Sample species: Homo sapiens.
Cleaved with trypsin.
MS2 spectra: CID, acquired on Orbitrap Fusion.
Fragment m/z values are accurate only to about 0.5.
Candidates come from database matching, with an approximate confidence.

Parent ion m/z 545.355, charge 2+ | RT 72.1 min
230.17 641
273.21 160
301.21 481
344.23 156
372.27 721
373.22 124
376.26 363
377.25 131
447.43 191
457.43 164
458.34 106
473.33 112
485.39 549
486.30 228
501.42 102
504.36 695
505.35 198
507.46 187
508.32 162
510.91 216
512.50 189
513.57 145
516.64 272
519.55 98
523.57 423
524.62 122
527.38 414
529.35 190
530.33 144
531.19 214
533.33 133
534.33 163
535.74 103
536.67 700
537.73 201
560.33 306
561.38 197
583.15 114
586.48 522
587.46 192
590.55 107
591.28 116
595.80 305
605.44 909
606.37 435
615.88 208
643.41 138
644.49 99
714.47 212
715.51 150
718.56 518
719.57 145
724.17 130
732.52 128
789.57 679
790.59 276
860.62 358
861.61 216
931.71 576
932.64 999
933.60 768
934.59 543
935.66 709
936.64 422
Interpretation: (tmt)-AALTGAK(tmt)
ID confidence: near certain
Mods: a TMT 6/10/11-plex tag on the N-terminus and a TMT 6/10/11-plex tag on K7
Elemental formula: C43[13C]8H90N10[15N]2O13
Theoretical neutral mass: 1088.6959 Da
Matched intensity: 44%
Measured neutral mass: 1088.695 Da
Peak labels:
230.17 641 ?
273.21 160 a1
301.21 481 b1
344.23 156 a2
372.27 721 b2
373.22 124 b2 13C
376.26 363 y1
377.25 131 y1 13C
447.43 191 y2
457.43 164 a3
458.34 106 ?
473.33 112 ?
485.39 549 b3
486.30 228 b3 13C
501.42 102 ?
504.36 695 y3
505.35 198 y3 13C
507.46 187 ?
508.32 162 ?
510.91 216 ?
512.50 189 ?
513.57 145 ?
516.64 272 ?
519.55 98 ?
523.57 423 ?
524.62 122 ?
527.38 414 ?
529.35 190 ?
530.33 144 ?
531.19 214 ?
533.33 133 ?
534.33 163 ?
535.74 103 ?
536.67 700 prec-18(2+)
537.73 201 ?
560.33 306 ?
561.38 197 ?
583.15 114 ?
586.48 522 b4
587.46 192 ?
590.55 107 ?
591.28 116 ?
595.80 305 ?
605.44 909 y4
606.37 435 y4 13C
615.88 208 ?
643.41 138 b5
644.49 99 ?
714.47 212 b6
715.51 150 ?
718.56 518 y5
719.57 145 y5 13C
724.17 130 ?
732.52 128 ?
789.57 679 y6
790.59 276 y6 13C
860.62 358 ?
861.61 216 ?
931.71 576 ?
932.64 999 ?
933.60 768 ?
934.59 543 ?
935.66 709 ?
936.64 422 ?